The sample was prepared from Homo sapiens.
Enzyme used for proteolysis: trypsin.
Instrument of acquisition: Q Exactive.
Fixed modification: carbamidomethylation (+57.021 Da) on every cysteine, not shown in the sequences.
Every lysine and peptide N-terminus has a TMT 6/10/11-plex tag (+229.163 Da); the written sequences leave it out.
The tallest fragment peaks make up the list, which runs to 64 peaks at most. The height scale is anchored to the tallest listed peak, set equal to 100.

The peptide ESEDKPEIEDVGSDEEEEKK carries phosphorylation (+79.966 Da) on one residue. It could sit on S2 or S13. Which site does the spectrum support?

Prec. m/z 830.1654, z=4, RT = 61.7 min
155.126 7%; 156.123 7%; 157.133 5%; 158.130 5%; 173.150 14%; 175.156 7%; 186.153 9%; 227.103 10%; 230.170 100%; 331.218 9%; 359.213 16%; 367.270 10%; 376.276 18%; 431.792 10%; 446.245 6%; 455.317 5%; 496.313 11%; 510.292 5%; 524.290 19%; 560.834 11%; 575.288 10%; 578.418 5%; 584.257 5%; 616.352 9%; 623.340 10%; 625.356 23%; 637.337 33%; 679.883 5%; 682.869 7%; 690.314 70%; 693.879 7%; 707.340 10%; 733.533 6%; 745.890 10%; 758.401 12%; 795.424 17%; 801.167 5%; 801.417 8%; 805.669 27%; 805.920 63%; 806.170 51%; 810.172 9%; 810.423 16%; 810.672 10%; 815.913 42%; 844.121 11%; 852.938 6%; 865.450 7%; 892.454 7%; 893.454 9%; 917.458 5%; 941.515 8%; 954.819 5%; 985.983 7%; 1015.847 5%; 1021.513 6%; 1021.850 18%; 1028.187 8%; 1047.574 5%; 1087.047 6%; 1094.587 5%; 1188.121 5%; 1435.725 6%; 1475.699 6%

The evidence from b7++ at 637.337, b4 at 690.314 and b10++ at 815.913 fits S13 and not S2. The modification is assigned to S13: ESEDKPEIEDVGS[+79.9663]DEEEEKK.

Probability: 99%
Annotated peaks: internal PE (227.103), cleaved tag (230.170), a1 (331.218), b1 (359.213), y2++ (367.270), y1 (376.276), y3++ (431.792), b2 (446.245), internal KP (455.317), y4++ (496.313), b5++ (524.290), y5++ (560.834), b3 (575.288), internal PEIED (584.257), y6-H2O++ (616.352), y6++ (625.356), b7++ (637.337), y7++ (682.869), b4 (690.314), b8++ (693.879), y2 (733.533), y9-H3PO4++ (745.890), b9++ (758.401), y10-H3PO4++ (795.424), prec-H3PO4++++ (805.669), prec-H3PO4++++ M+1 (805.920), prec-H3PO4++++ M+2 (806.170), b10++ (815.913), y11-H3PO4++ (852.938), b11++ (865.450), y12-H3PO4++ (917.458), b14-H3PO4++ (985.983), b5 (1047.574), y15-H3PO4++ (1087.047)